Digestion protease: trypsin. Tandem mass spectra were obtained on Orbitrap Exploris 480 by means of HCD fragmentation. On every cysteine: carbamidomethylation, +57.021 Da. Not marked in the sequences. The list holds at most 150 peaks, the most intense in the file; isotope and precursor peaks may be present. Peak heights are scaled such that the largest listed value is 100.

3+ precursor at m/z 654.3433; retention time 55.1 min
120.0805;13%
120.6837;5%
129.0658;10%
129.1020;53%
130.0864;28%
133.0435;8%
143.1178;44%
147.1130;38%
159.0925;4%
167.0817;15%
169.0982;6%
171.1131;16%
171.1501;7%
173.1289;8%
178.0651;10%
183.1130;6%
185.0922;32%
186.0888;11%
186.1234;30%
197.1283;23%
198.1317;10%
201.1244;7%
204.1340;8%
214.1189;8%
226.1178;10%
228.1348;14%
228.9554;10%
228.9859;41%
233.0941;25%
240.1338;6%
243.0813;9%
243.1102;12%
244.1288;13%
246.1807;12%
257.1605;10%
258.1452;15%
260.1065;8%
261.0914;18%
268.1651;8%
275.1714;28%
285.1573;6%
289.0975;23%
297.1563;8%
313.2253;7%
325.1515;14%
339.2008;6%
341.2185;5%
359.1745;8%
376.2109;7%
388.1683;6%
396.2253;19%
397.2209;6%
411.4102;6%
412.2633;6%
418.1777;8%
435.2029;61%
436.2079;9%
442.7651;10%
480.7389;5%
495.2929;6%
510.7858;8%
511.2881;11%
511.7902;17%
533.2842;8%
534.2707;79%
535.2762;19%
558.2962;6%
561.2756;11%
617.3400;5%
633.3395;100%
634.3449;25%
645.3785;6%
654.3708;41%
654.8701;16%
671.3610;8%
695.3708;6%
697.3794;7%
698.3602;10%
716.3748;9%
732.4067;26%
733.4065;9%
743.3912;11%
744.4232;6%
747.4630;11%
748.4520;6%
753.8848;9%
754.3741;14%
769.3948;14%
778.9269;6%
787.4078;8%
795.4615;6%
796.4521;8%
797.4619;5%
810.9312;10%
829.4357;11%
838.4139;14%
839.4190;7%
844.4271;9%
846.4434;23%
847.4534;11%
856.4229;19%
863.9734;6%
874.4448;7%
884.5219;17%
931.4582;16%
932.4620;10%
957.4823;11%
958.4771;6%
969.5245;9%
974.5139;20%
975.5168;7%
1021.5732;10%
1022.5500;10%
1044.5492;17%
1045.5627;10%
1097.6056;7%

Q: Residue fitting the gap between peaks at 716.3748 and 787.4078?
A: The two peaks differ by 71.0330; this matches alanine (A), residue mass 71.0371.

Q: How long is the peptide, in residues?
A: 18 residues in total.

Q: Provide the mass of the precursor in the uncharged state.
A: 1960.008 Da. Working: subtract the proton mass 1.00728 from the m/z, then multiply by 3.

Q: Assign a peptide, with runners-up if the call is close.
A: EMVDKLASIGANVVVCQK 99%

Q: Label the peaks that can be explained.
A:
147.1130: y1
275.1714: y2
435.2029: y3
534.2707: y4
633.3395: y5
732.4067: y6
846.4434: y7
974.5139: y9
261.0914: b2
716.3748: b6
787.4078: b7
874.4448: b8
1044.5492: b10
558.2962: b11^2
129.1020: y1-18
130.0864: y1-17
257.1605: y2-18
258.1452: y2-17
418.1777: y3-17
829.4357: y7-17
957.4823: y9-17
671.3610: y13-17^2
243.0813: b2-18
698.3602: b6-18
769.3948: b7-18
856.4229: b8-18
969.5245: b9-18
233.0941: a2
129.0658: int GA
143.1178: int IG-28
171.1131: int IG
173.1289: int SI-28
183.1130: int SI-18
186.0888: int AN
186.1234: int NV-28
201.1244: int SI
214.1189: int NV
243.1102: int GAN
244.1288: int DK
260.1065: int VC
285.1573: int ANV
289.0975: int CQ
313.2253: int KLA
359.1745: int VVC
388.1683: int VCQ
133.0435: immonium C(cam)
436.2079: y3 M+1
535.2762: y4 M+1
634.3449: y5 M+1
733.4065: y6 M+1
847.4534: y7 M+1
958.4771: y9-17 M+1
975.5168: y9 M+1

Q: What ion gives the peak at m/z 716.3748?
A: Peak at m/z 716.3748, assigned b6: the first 6 residues (EMVDKL), charge 1+.

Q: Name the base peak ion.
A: Ion: y5. m/z: 633.3395. Corresponds to the last 5 residues (VVCQK), charge 1+.